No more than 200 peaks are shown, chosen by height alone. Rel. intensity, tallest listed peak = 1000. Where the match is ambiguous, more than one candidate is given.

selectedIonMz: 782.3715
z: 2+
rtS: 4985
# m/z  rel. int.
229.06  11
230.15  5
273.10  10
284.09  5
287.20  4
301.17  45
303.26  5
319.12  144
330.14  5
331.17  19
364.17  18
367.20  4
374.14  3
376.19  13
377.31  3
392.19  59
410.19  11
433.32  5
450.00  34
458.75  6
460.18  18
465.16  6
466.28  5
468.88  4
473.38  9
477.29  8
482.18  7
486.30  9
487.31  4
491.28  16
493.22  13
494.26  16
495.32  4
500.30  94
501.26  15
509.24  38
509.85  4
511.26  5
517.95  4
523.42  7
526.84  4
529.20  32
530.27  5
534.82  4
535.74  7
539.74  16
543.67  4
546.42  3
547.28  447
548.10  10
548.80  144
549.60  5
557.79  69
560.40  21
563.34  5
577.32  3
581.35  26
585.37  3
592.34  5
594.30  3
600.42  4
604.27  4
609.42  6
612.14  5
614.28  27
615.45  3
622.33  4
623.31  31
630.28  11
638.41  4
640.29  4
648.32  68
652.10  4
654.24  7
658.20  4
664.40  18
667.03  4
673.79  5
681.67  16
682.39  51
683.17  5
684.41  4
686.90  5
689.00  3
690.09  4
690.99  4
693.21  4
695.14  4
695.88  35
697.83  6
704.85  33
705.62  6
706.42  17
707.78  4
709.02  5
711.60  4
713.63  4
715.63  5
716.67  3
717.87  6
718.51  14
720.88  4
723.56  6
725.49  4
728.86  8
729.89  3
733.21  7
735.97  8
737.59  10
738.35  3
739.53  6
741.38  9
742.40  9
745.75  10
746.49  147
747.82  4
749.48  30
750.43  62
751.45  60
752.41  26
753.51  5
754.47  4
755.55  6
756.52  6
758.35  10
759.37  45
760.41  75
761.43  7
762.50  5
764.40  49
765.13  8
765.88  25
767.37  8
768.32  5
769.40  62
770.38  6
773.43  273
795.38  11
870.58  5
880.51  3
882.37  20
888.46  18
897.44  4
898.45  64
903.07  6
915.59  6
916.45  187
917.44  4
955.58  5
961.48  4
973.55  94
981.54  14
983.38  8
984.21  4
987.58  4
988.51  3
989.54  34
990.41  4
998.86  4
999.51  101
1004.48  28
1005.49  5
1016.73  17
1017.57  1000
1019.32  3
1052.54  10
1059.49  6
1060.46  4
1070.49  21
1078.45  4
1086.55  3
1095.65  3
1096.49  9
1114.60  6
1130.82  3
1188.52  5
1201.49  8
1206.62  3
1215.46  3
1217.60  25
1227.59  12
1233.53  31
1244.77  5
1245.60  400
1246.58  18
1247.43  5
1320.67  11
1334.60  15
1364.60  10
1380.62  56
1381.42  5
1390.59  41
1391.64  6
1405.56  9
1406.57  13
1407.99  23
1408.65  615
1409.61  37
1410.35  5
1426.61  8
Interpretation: (tmt)-TYSTSFTPMYH, very high, 99%
Precursor error: +0.4 ppm; Cleavages seen: 9 of 10; Protein match: Glutathione reductase, mitochondrial (GSR, P00390); Precursor neutral mass: 1562.728 Da; Peptide ends: one end was not made by the enzyme
Ion assignments: y2-H2O at 301.17 | y2 at 319.12 | y4-H2O at 529.20 | y4-H2O isotope at 530.27 | y4 at 547.28 | y4 isotope at 548.10 | b3 at 581.35 | y5 at 648.32 | b4 at 682.39 | b5 at 769.40 | b5 isotope at 770.38 | precursor-H2O++ at 773.43 | y7 at 882.37 | b6-H2O at 898.45 | b6 at 916.45 | b6 isotope at 917.44 | a7 at 989.54 | b7-H2O at 999.51 | b7 at 1017.57 | y9 at 1070.49 | a9 at 1217.60 | y10 at 1233.53 | b9 at 1245.60 | b9 isotope at 1246.58 | a10 at 1380.62 | b10-H2O at 1390.59 | b10-H2O isotope at 1391.64 | b10 at 1408.65 | b10 isotope at 1409.61

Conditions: The sample was sourced from Homo sapiens. Recorded for this sample: run type: fraction series; strain: Jurkat; material: cells; health: T-cell acute lymphoblastic leukemia cell line; time: 4 hours; tmt channels: vehicle (DMSO) x3, ALV1 1 µM, ALV2 1 µM; fraction: 7. Proteolysis was carried out with trypsin. Note that the data were acquired on Orbitrap Fusion Lumos with CID fragmentation. Fragments were measured at unit resolution, so match them within 0.5 m/z.